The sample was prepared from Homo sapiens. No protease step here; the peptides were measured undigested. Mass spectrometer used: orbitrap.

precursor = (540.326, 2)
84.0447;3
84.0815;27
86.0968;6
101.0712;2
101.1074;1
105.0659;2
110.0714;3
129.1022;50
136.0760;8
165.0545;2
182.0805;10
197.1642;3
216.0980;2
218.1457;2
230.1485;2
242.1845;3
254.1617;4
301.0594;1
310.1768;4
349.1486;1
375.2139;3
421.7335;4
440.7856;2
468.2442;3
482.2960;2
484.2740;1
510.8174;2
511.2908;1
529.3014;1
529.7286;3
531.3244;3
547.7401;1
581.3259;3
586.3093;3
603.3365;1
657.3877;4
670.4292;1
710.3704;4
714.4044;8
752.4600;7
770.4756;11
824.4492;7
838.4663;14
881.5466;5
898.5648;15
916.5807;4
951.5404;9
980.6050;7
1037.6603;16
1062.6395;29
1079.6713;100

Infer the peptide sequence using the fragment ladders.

Precursor record: m/z 540.326 | charge 2+ | neutral mass 1078.637 Da.

y-ion ladder, read starting at the C-terminus, from H2O plus a proton (19.018):
y1 182.0805: +163.0627 = Y
y2 310.1768: +128.0963 = K
y4 468.2442: +158.0674 = a mass that would fit A + S, or G + T
y5 581.3259: +113.0817 = L/I
y6 710.3704: +129.0445 = E
y7 838.4663: +128.0959 = K
y8 951.5404: +113.0741 = L/I
Subtract the last y ion from the whole peptide (MH+): 128.10 = K

Beginning at a proton (1.007), read the b ions from the N-terminus:
b2 242.1845: +241.1772 = a mass that would fit K + L/I
b? 770.4756: +528.2911 = a stretch that the mass alone does not identify
b? 898.5648: +128.0892 = K
Taking water and the last b ion from MH+ leaves 163.07 = Y

From these steps alone: KLKEL[158.0674 Da]KY. Each L may be isoleucine.

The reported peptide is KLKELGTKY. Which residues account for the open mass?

158.0674 = GT (calculated 158.069)
Total: 1078.639 Da calculated, 1078.637 Da from the precursor.

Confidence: 0.99
Peak labels: E-H2O immonium (84.0447); K-NH3 immonium (84.0815); L/I immonium (86.0968); a(1) (101.1074); Y immonium (136.0760); y(1) (182.0805); b(2) (242.1845); y(2) (310.1768); b(8)-H2O^2+ (440.7856); y(4) (468.2442); b(4)-NH3 (482.2960); p-H2O^2+ (531.3244); y(5) (581.3259); y(6) (710.3704); b(7)-H2O (752.4600); b(7) (770.4756); y(7) (838.4663); b(8)-NH3 (881.5466); b(8) (898.5648); y(8) (951.5404)